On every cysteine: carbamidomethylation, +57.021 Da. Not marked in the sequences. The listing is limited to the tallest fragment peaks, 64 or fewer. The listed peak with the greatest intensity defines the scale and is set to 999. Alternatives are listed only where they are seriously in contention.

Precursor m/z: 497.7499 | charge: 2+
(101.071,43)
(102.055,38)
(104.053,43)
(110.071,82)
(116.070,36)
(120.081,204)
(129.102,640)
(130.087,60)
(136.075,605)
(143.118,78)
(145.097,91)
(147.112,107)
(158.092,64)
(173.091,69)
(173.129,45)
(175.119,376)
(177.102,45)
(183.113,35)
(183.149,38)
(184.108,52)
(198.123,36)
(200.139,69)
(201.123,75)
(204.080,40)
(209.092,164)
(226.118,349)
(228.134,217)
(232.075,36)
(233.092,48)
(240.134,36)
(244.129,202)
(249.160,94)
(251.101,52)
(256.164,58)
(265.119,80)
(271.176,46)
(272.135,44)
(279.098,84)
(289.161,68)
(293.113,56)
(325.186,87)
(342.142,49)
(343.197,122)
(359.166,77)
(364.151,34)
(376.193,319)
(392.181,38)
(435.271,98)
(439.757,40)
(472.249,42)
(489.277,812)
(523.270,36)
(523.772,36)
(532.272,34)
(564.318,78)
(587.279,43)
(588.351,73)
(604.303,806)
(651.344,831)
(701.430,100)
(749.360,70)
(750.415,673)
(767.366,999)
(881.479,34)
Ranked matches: {"GGIYDISNR": "99%"}
Mods: none
Precursor mass error: -2.7 ppm
Matched intensity: 49%
Source protein: Arginine kinase (DPMN_045310, A0A9D4I1A3)
Measured neutral mass: 993.485 Da
Stretches of unproven order: G1-I3
Annotation: 136.075 imm(Y), 158.092 y1-NH3, 173.129 internal IS-CO, 175.119 y1, 183.113 internal IS-H2O, 200.139 a3, 201.123 internal IS, 228.134 b3, 251.101 internal YD-CO, 272.135 y2-NH3, 279.098 internal YD, 289.161 y2, 359.166 y3-NH3, 376.193 y3, 392.181 internal IYD, 472.249 y4-NH3, 489.277 y4, 587.279 y5-NH3, 604.303 y5, 749.360 y6-H2O, 767.366 y6

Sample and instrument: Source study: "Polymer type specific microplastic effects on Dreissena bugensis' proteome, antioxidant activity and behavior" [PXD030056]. The sample was obtained from Dreissena rostriformis bugensis. Sample conditions: material: digestive gland. The enzyme used for digestion was trypsin. For these measurements the instrument was Q Exactive HF-X.